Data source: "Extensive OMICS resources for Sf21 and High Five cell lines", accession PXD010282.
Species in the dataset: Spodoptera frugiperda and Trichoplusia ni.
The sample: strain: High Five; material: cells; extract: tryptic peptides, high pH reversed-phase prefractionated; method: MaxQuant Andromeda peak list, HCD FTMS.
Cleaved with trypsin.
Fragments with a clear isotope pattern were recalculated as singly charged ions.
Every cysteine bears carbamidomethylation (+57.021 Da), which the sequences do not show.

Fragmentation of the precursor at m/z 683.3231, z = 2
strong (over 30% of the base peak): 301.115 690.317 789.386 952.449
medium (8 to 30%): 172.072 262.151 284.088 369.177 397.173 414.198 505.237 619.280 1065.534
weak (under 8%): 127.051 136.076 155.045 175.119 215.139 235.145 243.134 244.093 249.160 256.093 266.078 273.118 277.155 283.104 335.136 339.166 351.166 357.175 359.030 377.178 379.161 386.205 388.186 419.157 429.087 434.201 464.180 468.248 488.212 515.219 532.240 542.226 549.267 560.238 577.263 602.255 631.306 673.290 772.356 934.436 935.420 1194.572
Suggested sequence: GNELYVANAGDSR
Chance of being right: 0.99
Mods: none
Chemical formula: C56H88N18O22
Monoisotopic mass: 1364.6321 Da
Precursor mass error: -0.3 ppm
Bond coverage: 11 of 12
Organism: Trichoplusia ni
Order taken from the database: G1-N2
Ion assignments:
- 136.076: imm. Y
- 155.045: b2-NH3
- 172.072: b2
- 175.119: y1
- 215.139: EL-CO internal
- 243.134: EL internal
- 244.093: NE internal
- 249.160: LY-CO internal
- 262.151: y2
- 273.118: a3
- 277.155: LY internal
- 283.104: b3-H2O
- 284.088: b3-NH3
- 301.115: b3
- 339.166: NEL-H2O internal
- 357.175: NEL internal
- 377.178: y3
- 386.205: a4
- 397.173: b4-NH3
- 414.198: b4
- 434.201: y4
- 488.212: y5-NH3
- 505.237: y5
- 549.267: a5
- 560.238: b5-NH3
- 577.263: b5
- 602.255: y6-NH3
- 619.280: y6
- 673.290: y7-NH3
- 690.317: y7
- 772.356: y8-NH3
- 789.386: y8
- 934.436: y9-H2O
- 935.420: y9-NH3
- 952.449: y9
- 1065.534: y10
- 1194.572: y11